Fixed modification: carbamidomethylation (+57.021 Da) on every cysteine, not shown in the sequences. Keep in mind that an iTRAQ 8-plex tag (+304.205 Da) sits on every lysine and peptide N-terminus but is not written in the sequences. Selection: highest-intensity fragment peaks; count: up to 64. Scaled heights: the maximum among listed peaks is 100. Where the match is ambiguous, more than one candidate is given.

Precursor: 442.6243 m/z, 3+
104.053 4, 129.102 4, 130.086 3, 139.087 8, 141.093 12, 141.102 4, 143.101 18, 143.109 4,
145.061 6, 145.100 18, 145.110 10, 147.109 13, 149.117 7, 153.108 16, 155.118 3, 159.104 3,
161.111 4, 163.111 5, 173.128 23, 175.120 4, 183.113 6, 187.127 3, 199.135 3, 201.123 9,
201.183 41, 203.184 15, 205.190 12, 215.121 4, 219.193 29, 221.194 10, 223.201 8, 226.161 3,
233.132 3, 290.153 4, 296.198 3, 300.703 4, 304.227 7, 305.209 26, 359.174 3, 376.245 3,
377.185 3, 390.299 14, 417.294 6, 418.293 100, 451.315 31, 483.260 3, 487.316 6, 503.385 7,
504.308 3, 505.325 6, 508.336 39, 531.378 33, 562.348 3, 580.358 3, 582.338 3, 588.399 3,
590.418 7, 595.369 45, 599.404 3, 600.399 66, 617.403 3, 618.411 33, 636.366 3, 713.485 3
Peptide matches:
* LLSISGK | low
* LLSLSGK | low
Measured neutral mass: 1324.851 Da
Matched peaks for the first candidate:
104.053 4 ?, 129.102 4 ?, 130.086 3 ?, 139.087 8 ?, 141.093 12 ?, 141.102 4 ?, 143.101 18 ?, 143.109 4 ?,
145.061 6 int(SG), 145.100 18 ?, 145.110 10 ?, 147.109 13 ?, 149.117 7 ?, 153.108 16 ?, 155.118 3 ?, 159.104 3 ?,
161.111 4 ?, 163.111 5 ?, 173.128 23 int(LS-CO), 175.120 4 ?, 183.113 6 int(LS-H2O), 187.127 3 ?, 199.135 3 ?, 201.123 9 int(LS),
201.183 41 ?, 203.184 15 ?, 205.190 12 ?, 215.121 4 ?, 219.193 29 ?, 221.194 10 ?, 223.201 8 ?, 226.161 3 y1++,
233.132 3 ?, 290.153 4 ?, 296.198 3 ?, 300.703 4 ?, 304.227 7 ?, 305.209 26 whole tag, 359.174 3 ?, 376.245 3 ?,
377.185 3 ?, 390.299 14 a1+, 417.294 6 ?, 418.293 100 b1+, 451.315 31 y1+, 483.260 3 ?, 487.316 6 ?, 503.385 7 a2+,
504.308 3 ?, 505.325 6 ?, 508.336 39 y2+, 531.378 33 b2+, 562.348 3 ?, 580.358 3 ?, 582.338 3 ?, 588.399 3 ?,
590.418 7 a3+, 595.369 45 y3+, 599.404 3 ?, 600.399 66 b3-H2O+, 617.403 3 ?, 618.411 33 b3+, 636.366 3 ?, 713.485 3 b4-H2O+

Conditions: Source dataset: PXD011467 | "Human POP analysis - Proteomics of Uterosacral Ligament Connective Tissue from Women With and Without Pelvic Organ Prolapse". The sample was sourced from Homo sapiens. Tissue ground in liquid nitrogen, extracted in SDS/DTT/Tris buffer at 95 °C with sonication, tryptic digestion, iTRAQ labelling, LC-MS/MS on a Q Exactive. Conditions of this sample: material: uterosacral ligament connective tissue. Cleavage enzyme: trypsin. Spectra were acquired on Q Exactive.